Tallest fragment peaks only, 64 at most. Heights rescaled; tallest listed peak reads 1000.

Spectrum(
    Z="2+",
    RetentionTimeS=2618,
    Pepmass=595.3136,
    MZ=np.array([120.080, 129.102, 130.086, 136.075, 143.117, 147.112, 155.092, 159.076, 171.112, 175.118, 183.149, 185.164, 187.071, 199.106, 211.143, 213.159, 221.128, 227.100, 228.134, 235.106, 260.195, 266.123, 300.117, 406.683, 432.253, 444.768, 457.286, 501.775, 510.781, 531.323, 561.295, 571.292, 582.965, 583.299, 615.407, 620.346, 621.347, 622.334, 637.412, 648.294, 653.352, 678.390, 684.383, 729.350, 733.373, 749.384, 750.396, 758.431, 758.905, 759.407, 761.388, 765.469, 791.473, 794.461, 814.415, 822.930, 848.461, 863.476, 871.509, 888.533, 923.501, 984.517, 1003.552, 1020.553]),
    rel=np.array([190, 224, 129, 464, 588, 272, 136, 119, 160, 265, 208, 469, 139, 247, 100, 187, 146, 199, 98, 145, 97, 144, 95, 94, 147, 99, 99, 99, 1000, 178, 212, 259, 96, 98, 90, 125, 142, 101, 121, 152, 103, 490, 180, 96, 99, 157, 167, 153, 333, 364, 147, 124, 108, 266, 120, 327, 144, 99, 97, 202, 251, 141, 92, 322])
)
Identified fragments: y1 = 175.118; y4 = 432.253; y5 = 531.323; y6 = 678.390; y7 = 791.473; y8 = 888.533; y8^2 = 444.768; y9 = 1003.552; b2 = 187.071; a2 = 159.076; immonium F = 120.080
First choice: GEDPIFVVTGR
Estimated confidence: almost certain, 99%
Modified residues: none; Precursor mass error: -1.0 ppm; Matched intensity: 16%; Bonds covered: 7 of 10; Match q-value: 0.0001

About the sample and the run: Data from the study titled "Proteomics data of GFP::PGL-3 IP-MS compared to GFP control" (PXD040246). organism=Caenorhabditis elegans. Experimental condition: material: embryos; treatment: heat stress (26 °C); extract: GFP-Trap immunoprecipitation. The enzyme used for digestion was trypsin. Fragmentation was carried out by HCD, with Orbitrap Exploris 480 as the instrument.